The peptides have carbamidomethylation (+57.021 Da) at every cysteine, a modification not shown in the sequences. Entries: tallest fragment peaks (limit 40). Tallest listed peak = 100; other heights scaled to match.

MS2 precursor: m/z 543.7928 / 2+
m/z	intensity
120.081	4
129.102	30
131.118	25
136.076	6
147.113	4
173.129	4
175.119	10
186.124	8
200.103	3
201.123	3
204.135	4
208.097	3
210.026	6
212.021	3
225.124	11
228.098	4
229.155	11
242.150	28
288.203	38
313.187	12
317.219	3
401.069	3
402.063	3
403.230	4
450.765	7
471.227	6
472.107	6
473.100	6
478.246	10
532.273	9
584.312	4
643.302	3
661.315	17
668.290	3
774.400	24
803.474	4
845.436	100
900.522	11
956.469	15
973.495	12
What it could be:
1. IQALEEDLR (prob. 0.99)
Calculated mass: 1085.5717 Da; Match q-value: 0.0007; From protein: CDK5 regulatory subunit-associated protein 2 (CDK5RAP2, Q96SN8); Location: 292-300; Precursor neutral mass: 1085.571 Da
Marked peaks:
- 175.119: y1
- 288.203: y2
- 403.230: y3
- 532.273: y4
- 661.315: y5
- 774.400: y6
- 845.436: y7
- 973.495: y8
- 242.150: b2
- 313.187: b3
- 643.302: y5-H2O
- 956.469: y8-NH3
- 478.246: y8-H2O++
- 225.124: b2-NH3
- 200.103: int. QA

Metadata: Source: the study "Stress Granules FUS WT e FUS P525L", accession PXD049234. Organism of origin: Homo sapiens. The study characterises the protein content of stress granules in a neural human cell model carrying wild-type FUS or the ALS-linked FUS P525L mutant. Stress granules induced by arsenite were immunoprecipitated through GFP-tagged G3BP1, with beads-only controls, in triplicate. The sample: material: stress granule immunoprecipitate; genotype: FUS wild type; treatment: anti-GFP pull-down (GFP-G3BP1); stress: sodium arsenite 0.5 mM. The enzyme used for digestion was trypsin. Recorded with HCD fragmentation (instrument: Orbitrap Exploris 480).